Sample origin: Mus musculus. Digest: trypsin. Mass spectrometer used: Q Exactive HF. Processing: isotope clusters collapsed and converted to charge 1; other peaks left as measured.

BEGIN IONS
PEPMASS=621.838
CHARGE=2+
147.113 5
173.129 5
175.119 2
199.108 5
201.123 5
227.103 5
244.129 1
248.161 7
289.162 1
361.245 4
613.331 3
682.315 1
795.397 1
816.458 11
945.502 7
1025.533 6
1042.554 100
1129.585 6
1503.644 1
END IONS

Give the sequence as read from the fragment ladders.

Neutral mass 1241.661 Da (precursor m/z 621.838, 2+).

The y ions, taken from the C-terminus, build up from water plus a proton (19.018):
y1 147.113: +128.095 = K
y2 248.161: +101.048 = T
y3 361.245: +113.084 = L/I
y ion 816.458: +455.213 = an unassigned stretch
y ion 945.502: +129.044 = E
y ion 1042.554: +97.052 = P
y ion 1129.585: +87.031 = S
What is left from the last y ion to MH+: 113.08 = L/I

So far the sequence reads LSPE<gap 455.213>LTK, with masses in place of the unread parts. Any L could be I.

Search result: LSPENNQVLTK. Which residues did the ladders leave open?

455.213 Da is NNQV, whose residues add up to 455.213.
Whole peptide: calculated 1241.662 Da, measured 1241.661.

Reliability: almost certain, 99%
Annotation: y1 +K = 147.113; y2 +T = 248.161; y3 +L = 361.245; y7 = 816.458; y8 +E = 945.502; y9 +P = 1042.554; y10 +S = 1129.585; b2 +LS = 201.123; y9-NH3 = 1025.533; a2 = 173.129; prec-NH3^2 = 613.331; internal-PE-CO = 199.108; internal-PE = 227.103; internal-PENNQV = 682.315